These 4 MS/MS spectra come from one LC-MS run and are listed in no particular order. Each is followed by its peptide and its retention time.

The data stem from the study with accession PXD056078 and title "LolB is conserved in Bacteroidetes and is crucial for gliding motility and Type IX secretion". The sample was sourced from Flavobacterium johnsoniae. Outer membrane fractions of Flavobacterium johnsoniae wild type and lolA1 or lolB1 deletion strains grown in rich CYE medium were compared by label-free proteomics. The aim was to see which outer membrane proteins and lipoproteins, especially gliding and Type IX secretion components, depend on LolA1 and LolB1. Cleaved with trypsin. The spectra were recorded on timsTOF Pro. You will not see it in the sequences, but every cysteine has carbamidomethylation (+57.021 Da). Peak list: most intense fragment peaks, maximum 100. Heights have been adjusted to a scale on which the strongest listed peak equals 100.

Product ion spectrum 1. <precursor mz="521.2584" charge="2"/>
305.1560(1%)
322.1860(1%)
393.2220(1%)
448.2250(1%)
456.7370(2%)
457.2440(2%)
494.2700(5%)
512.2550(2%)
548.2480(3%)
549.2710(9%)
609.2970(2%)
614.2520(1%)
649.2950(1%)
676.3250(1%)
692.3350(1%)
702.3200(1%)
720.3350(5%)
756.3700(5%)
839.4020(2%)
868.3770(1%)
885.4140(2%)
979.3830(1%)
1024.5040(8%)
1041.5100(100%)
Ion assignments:
mz,ion
322.19,y2 +FR
393.22,y3 +A
494.27,y4 +T
609.30,y5 +D
305.16,y5^2
756.37,y6 +F
456.74,y7^2 +R
548.25,b4
649.30,b5 +T
720.34,b6 +A
448.23,y7-NH3^2
702.32,b6-H2O
692.34,a6
512.26,precursor-H2O^2
1041.51,precursor
Ranked matches:
1. ERFDTAFR [secure, 99%]
Recorded at 21.8 min

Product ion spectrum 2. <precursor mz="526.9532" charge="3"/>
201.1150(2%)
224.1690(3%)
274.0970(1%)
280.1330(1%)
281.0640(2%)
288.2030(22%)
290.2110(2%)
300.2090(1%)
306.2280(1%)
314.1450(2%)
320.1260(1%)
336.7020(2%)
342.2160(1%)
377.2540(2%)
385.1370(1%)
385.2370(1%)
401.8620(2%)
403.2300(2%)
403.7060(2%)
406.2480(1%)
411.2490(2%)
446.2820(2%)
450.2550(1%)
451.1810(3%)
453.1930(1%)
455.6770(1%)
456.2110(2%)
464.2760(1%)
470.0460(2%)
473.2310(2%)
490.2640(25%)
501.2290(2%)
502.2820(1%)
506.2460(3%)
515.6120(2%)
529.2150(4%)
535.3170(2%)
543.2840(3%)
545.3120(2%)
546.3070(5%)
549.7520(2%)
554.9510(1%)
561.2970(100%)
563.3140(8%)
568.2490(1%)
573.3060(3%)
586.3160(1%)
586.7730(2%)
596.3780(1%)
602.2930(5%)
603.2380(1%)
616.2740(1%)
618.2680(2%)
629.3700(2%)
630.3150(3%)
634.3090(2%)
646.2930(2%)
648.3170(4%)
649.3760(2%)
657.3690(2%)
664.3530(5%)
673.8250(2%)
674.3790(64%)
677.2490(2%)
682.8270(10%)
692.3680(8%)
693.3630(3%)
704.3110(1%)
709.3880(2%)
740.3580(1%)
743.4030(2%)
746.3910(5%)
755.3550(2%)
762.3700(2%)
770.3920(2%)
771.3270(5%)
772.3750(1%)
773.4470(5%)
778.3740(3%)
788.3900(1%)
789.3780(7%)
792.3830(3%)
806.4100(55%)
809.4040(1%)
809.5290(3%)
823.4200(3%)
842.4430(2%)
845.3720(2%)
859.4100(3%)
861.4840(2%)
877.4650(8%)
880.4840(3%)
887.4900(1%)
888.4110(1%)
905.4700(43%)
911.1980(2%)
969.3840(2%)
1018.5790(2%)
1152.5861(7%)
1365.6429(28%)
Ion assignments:
mz,ion
288.20,y2 +IR
403.23,y3 +D
490.26,y4 +S
561.30,y5 +A
674.38,y6 +I
773.45,y7 +V
887.49,y8 +N
563.31,b5
692.37,b6 +E
806.41,b7 +N
403.71,b7^2
905.47,b8 +V
473.23,y4-NH3
543.28,y5-H2O
657.37,y6-NH3
545.31,b5-H2O
788.39,b7-H2O
789.38,b7-NH3
377.25,a3
451.18,int. YGTE
Ranked matches:
1. KLYGTENVIASDIR [secure, 99%]
Recorded at 29.9 min

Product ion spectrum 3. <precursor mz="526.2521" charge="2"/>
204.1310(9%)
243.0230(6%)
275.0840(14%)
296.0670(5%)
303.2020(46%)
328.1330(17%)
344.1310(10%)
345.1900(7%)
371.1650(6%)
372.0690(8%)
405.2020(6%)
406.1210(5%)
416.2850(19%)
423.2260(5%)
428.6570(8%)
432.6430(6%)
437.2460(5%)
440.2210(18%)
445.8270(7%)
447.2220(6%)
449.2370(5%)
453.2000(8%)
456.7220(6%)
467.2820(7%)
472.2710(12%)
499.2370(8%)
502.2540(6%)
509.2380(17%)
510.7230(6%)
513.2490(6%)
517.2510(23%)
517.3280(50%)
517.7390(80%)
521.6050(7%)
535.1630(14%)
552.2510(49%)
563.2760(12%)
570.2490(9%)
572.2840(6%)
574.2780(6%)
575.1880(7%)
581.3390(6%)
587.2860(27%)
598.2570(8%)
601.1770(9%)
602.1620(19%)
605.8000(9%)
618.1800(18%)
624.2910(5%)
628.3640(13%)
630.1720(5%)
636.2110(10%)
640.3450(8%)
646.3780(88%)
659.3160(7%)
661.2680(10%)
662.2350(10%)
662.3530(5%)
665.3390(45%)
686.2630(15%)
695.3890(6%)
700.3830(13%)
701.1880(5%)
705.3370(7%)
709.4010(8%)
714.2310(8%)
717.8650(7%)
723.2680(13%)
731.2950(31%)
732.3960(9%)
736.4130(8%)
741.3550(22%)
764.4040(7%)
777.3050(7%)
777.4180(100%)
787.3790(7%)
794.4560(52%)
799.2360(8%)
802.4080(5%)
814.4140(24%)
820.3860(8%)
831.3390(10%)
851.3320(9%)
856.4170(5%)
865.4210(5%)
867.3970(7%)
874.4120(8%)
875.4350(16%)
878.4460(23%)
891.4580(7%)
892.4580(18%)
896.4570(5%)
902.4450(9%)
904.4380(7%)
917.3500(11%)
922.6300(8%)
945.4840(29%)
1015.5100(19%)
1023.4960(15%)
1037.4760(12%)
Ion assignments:
mz,ion
204.13,y2 +GK
303.20,y3 +V
416.29,y4 +I
517.33,y5 +T
646.38,y6 +E
777.42,y7 +M
891.46,y8 +N
275.08,b2 +CN
406.12,b3 +M
535.16,b4 +E
636.21,b5 +T
628.36,y6-H2O
731.30,b6-H2O
831.34,b7-NH3
517.25,precursor-H2O^2
517.74,precursor-NH3^2
Ranked matches:
1. CNMETIVGK [secure, 99%]
Recorded at 23.1 min

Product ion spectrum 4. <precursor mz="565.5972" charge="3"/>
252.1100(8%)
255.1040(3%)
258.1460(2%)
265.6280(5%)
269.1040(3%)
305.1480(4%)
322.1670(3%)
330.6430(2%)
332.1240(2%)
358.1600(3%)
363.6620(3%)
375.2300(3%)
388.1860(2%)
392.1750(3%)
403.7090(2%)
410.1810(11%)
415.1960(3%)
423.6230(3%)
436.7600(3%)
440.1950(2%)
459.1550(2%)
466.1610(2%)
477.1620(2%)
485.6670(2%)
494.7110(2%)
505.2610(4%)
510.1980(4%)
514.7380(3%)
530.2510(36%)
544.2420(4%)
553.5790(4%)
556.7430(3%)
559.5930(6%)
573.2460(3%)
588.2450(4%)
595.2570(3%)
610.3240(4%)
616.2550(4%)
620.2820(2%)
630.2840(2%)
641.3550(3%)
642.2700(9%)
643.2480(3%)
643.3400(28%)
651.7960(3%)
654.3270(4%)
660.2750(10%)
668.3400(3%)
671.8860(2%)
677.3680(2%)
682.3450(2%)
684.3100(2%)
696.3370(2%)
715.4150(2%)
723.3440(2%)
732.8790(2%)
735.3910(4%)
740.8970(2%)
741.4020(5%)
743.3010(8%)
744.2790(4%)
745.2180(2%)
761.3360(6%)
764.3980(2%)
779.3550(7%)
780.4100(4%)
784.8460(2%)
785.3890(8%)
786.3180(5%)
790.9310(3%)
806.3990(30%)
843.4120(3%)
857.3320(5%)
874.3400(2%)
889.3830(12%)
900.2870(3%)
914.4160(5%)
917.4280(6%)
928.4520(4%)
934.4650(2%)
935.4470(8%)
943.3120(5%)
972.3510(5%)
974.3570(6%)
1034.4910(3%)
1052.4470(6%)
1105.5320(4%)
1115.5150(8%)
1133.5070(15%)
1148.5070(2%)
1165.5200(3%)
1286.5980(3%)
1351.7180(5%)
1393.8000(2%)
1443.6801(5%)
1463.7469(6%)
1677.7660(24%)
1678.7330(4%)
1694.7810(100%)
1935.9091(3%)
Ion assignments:
mz,ion
530.25,y4
265.63,y4^2
643.34,y5 +L
322.17,y5^2
806.40,y6 +Y
403.71,y6^2
934.47,y7 +Q
1443.68,y12
779.36,y13^2 +N
252.11,b2 +HN
410.18,b4 +GT
573.25,b5 +Y
660.28,b6 +S
330.64,b6^2
761.34,b7 +T
889.38,b8 +Q
1052.45,b9 +Y
1165.52,b10 +L
651.80,b11^2 +H
917.43,y7-NH3
392.18,b4-H2O
642.27,b6-H2O
643.25,b6-NH3
743.30,b7-H2O
1148.51,b10-NH3
559.59,precursor-H2O^3
1694.78,precursor
Ranked matches:
1. HNGTYSTQYLHMSR [secure, 99%]
Recorded at 20.3 min